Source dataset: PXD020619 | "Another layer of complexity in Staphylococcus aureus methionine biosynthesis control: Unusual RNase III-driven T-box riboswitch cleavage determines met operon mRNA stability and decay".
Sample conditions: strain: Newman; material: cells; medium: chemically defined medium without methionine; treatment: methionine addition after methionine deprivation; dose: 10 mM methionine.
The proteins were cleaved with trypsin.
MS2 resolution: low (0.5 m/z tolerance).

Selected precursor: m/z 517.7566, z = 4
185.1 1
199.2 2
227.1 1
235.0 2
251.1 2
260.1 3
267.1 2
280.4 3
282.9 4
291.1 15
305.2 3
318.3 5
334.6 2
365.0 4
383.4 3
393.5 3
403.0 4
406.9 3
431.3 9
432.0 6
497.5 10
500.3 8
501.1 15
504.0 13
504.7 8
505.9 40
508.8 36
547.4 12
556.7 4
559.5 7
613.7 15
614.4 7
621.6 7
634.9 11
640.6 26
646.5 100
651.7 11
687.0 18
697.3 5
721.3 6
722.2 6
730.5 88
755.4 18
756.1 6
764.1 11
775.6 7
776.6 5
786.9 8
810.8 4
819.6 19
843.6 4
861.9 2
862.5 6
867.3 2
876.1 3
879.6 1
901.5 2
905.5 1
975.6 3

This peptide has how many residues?
Its length is 17 residues.

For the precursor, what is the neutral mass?
2066.997 Da, from (m/z − 1.00728) × 4.

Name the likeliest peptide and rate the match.
MNHLLSMEHLSTDQIYK(+8.01)
Conf.: 0.99

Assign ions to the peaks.
280.4 y4++, 318.3 y2, 383.4 b3, 431.3 y3, 547.4 b9++, 559.5 y4, 621.6 y10++, 646.5 y16+++, 687.0 y11++, 730.5 y12++, 755.4 b13++, 775.6 y6, 786.9 y13++, 819.6 b14++, 843.6 y14++, 862.5 y7, 876.1 b15++, 975.6 y8

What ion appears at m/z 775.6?
The peak at m/z 775.6 is the ion y6, which here means the last 6 residues (TDQIYK), charge 1+.

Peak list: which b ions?
b3, b9, b13, b14 and b15.

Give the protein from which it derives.
Aspartate carbamoyltransferase catalytic subunit (pyrB, A6QGA1), residues 1 to 17.

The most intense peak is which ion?
m/z: 646.5 | Ion: y16+++ | Description: the last 16 residues (NHLLSMEHLSTDQIYK), charge 3+